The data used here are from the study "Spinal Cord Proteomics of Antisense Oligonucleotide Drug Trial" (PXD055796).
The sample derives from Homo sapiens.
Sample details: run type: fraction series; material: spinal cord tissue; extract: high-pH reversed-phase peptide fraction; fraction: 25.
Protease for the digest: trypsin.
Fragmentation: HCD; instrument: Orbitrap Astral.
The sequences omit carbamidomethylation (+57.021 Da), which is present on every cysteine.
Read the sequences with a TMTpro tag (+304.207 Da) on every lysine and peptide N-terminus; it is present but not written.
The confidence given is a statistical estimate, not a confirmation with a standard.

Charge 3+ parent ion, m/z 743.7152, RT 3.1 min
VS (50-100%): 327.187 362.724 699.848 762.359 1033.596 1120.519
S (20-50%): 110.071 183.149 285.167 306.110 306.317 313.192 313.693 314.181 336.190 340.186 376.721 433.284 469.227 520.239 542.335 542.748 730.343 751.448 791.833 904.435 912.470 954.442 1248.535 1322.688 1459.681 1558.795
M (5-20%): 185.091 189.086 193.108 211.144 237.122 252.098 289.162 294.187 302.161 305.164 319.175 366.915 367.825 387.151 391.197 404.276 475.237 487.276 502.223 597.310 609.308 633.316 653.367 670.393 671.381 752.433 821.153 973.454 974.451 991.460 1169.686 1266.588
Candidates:
1. QHTVPLEEQTELESER | 0.99
Mods: only the fixed ones
Chemical formula: C88[13C]7H154N24[15N]2O35
Calculated monoisotopic mass: 2228.1245 Da
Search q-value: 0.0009
Protein's organism: Homo sapiens
Measured neutral mass: 2228.124 Da
Order not fixed by the main ion series: Q1-T3, P5-E7, Q9-T10, S14-R16
Matched peaks: 110.071 is imm(H), 327.187 is b3-H2O(2+), 336.190 is b3(2+), 340.186 is internal PLE, 376.721 is b4-H2O(2+), 387.151 is internal EEQ, 391.197 is y3, 469.227 is internal PLEE, 502.223 is y4-H2O, 520.239 is y4, 542.335 is a2, 633.316 is y5, 653.367 is b3-H2O, 671.381 is b3, 730.343 is y12(2+), 752.433 is b4-H2O, 762.359 is y6, 973.454 is y8-H2O, 974.451 is y8-NH3, 991.460 is y8, 1120.519 is y9, 1459.681 is y12